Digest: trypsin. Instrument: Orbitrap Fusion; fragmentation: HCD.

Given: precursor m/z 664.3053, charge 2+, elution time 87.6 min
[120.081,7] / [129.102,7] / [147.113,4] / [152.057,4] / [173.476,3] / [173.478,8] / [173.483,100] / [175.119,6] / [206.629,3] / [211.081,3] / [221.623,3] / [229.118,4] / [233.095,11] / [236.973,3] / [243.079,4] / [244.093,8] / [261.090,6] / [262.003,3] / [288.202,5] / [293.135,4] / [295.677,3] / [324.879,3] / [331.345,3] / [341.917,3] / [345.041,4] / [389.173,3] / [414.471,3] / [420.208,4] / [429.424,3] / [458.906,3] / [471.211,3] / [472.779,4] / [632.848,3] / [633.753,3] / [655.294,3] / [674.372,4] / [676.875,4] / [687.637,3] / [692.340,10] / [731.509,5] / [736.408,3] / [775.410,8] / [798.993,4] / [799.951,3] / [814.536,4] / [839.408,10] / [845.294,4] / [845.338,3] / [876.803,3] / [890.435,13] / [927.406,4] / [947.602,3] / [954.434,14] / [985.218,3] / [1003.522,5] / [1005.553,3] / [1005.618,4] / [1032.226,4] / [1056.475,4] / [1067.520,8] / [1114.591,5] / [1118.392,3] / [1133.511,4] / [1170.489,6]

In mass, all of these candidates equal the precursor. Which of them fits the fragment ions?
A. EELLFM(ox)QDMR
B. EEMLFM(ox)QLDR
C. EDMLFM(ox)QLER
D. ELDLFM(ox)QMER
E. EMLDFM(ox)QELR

The peptide is EMLDFM(ox)QELR (E).

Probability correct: 0.99
Interpreted peaks: y7 at 954.434; y7-64 at 890.435; a2 at 233.095; y6 at 839.408; y5 at 692.340; y6-64 at 775.410; y8 at 1067.520; F immonium at 120.081; y1 at 175.119; b2 at 261.090; y2 at 288.202; y8-64 at 1003.522; y6(2+) at 420.208; b2-18 at 243.079; p-18(2+) at 655.294